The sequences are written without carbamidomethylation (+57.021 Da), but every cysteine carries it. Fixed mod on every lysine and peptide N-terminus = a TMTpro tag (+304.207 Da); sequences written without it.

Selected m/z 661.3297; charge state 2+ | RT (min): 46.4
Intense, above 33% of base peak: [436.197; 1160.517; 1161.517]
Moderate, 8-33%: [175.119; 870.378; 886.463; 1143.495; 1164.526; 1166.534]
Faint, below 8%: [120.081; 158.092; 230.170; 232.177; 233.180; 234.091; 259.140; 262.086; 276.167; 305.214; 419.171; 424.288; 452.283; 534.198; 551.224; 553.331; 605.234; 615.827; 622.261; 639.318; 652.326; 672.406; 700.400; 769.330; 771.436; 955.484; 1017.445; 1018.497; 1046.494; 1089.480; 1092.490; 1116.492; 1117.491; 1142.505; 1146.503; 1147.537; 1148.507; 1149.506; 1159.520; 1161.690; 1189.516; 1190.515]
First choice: FTFADCTR [0.99]
PTMs: only the fixed ones
Backbone bonds with an ion: 7 of 7
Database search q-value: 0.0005
Source protein: Cytoplasmic dynein 2 heavy chain 1 (Dync2h1, Q45VK7)
Organism: Mus musculus
Peak annotations: 175.12 y1; 276.17 y2; 436.20 y3; 551.22 y4; 622.26 y5; 769.33 y6; 870.38 y7; 452.28 b1; 553.33 b2; 700.40 b3; 771.44 b4; 886.46 b5; 1046.49 b6; 1147.54 b7; 158.09 y1-NH3; 259.14 y2-NH3; 419.17 y3-NH3; 534.20 y4-NH3; 605.23 y5-NH3; 424.29 a1; 672.41 a3; 1018.50 a6; 652.33 precursor-H2O^2; 120.08 immonium F; 305.21 intact tag

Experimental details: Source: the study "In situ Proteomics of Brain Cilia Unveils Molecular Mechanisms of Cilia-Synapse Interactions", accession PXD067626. The biological source of the sample is Mus musculus. Recorded for this sample: extract: streptavidin-enriched biotinylated proteins; fraction: fraction 8. Proteins were digested with trypsin. Precursor fragmentation: HCD.